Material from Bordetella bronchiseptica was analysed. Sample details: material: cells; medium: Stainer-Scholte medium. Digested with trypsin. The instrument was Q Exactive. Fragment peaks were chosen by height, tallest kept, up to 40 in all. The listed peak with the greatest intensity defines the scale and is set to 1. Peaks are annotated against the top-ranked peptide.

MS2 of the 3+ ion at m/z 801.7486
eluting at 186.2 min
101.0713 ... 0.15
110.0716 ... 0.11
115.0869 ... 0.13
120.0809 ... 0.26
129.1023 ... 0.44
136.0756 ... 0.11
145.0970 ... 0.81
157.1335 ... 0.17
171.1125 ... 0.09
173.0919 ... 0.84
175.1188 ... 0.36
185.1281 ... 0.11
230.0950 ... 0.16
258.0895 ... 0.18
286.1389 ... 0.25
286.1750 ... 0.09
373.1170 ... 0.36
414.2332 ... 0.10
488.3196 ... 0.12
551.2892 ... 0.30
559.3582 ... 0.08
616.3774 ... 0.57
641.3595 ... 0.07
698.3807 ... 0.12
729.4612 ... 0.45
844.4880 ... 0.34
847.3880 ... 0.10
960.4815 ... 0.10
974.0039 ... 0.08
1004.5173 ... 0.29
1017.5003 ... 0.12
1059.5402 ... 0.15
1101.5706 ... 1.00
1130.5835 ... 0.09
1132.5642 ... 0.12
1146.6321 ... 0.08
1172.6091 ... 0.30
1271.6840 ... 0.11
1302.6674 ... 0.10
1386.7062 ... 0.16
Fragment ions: [(175.1188, "y1"), (488.3196, "y4"), (559.3582, "y5"), (616.3774, "y6"), (729.4612, "y7"), (844.4880, "y8"), (1004.5173, "y9"), (1101.5706, "y10"), (551.2892, "y10++"), (1172.6091, "y11"), (1271.6840, "y12"), (1386.7062, "y13"), (1059.5402, "y21++"), (173.0919, "b2"), (286.1750, "b3"), (1132.5642, "b12"), (1302.6674, "b14"), (414.2332, "y8-NH3++"), (145.0970, "a2"), (157.1335, "internal-AI-CO"), (171.1125, "internal-IG"), (185.1281, "internal-AI"), (230.0950, "internal-PC[Carbamidomethyl]-CO"), (258.0895, "internal-PC[Carbamidomethyl]"), (286.1389, "internal-IGD"), (373.1170, "internal-PC[Carbamidomethyl]D"), (120.0809, "imm. F")]
Top candidate: TAIGDFGGGLKDVAPC[Carbamidomethyl]DLGATVIR, high
Precursor mass error: -1.0 ppm | Explained intensity: 82% | Cleavages seen: 13 of 23 | Protein match: Acetyl-CoA C-acyltransferase (L490_3211, A0ABR4R9I9) | Position in protein: 12-35 | Neutral mass: 2402.224 Da